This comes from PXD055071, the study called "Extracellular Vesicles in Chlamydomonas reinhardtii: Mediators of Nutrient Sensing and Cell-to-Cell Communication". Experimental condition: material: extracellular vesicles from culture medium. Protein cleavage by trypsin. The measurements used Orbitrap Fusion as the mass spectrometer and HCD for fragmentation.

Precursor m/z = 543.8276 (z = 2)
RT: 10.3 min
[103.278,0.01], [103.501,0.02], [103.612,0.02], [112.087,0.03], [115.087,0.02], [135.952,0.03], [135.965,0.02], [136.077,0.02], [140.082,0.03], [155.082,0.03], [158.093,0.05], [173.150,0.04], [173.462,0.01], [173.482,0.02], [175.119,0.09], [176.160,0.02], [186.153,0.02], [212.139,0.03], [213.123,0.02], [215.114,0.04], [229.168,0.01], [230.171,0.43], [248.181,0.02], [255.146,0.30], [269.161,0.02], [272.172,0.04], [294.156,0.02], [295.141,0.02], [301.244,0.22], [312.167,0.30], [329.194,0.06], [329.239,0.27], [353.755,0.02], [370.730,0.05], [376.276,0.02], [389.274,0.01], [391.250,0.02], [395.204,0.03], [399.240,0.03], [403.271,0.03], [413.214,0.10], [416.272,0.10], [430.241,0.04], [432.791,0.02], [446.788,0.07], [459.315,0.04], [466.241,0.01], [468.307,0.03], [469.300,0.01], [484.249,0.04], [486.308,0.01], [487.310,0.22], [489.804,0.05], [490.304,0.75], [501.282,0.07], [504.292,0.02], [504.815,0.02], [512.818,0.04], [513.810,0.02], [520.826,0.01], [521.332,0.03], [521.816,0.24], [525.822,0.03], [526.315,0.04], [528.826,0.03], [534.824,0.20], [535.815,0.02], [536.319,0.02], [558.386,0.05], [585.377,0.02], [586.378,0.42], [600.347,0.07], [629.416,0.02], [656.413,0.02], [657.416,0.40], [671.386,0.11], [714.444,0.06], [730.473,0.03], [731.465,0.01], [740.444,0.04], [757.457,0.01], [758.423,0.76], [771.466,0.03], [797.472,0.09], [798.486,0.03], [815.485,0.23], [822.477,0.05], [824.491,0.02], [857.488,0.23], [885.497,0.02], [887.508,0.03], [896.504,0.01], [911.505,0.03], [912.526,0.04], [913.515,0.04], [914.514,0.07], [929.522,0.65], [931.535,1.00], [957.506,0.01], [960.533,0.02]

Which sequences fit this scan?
{"(tmt)-VSAVATGPR": 0.99}

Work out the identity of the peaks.
175.119 (y1 +R); 272.172 (y2 +P); 329.194 (y3 +G); 430.241 (y4 +T); 501.282 (y5 +A); 600.347 (y6 +V); 671.386 (y7 +A); 758.423 (y8 +S); 329.239 (b1 +(tmt)-V); 416.272 (b2 +S); 487.310 (b3 +A); 586.378 (b4 +V); 657.416 (b5 +A); 815.485 (b7 +TG); 158.093 (y1-NH3); 255.146 (y2-NH3); 312.167 (y3-NH3); 413.214 (y4-NH3); 484.249 (y5-NH3); 469.300 (b3-H2O); 797.472 (b7-H2O); 301.244 (a1); 459.315 (a3); 558.386 (a4); 629.416 (a5); 534.824 (prec-H2O^2); 155.082 (int. GP); 112.087 (Imm-R-NH3); 230.171 (intact tag)

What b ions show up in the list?
b1, b2, b3, b4, b5 and b7.

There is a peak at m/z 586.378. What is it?
mz=586.378; ion=b4; description=the first 4 residues (VSAV), charge 1+